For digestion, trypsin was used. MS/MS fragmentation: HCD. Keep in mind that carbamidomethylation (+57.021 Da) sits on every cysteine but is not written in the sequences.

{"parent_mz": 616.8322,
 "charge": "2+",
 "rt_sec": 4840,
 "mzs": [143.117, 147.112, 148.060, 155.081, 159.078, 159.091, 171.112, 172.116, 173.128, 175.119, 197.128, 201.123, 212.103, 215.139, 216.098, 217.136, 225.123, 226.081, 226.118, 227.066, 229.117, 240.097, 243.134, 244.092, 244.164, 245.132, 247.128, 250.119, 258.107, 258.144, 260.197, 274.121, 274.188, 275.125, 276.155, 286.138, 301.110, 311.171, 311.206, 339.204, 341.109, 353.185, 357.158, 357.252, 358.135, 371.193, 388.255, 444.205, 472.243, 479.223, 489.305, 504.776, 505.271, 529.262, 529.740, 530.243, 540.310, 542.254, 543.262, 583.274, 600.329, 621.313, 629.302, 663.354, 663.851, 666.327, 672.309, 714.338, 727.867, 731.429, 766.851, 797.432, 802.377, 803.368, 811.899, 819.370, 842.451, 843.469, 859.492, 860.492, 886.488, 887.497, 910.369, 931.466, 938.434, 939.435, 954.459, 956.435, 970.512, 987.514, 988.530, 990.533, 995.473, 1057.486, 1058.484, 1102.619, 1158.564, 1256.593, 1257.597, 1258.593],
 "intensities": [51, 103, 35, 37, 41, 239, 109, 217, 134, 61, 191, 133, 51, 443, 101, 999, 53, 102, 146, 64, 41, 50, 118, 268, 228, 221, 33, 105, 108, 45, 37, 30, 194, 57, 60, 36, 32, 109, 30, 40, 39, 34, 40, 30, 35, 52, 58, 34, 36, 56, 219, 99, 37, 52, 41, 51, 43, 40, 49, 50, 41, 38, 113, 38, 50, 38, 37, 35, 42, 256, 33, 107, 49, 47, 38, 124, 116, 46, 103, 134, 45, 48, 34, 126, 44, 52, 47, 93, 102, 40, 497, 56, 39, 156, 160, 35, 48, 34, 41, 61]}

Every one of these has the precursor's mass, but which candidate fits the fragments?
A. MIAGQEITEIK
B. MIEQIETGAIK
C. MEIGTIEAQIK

Which one? B, MIEQIETGAIK. b and y ion matches: 4 for A, 8 for B and 4 for C.

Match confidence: firm, 99%
Assignments: y1 = 147.112, a2 = 217.136, b2 = 245.132, y2 = 260.197, IEQ-18 internal = 353.185, IEQ internal = 371.193, y4 = 388.255, QIET internal = 472.243, y5 = 489.305, y6-18 = 600.329, y7 = 731.429, y8 = 859.492, b9-17 = 956.435, y9-18 = 970.512, y9 = 988.530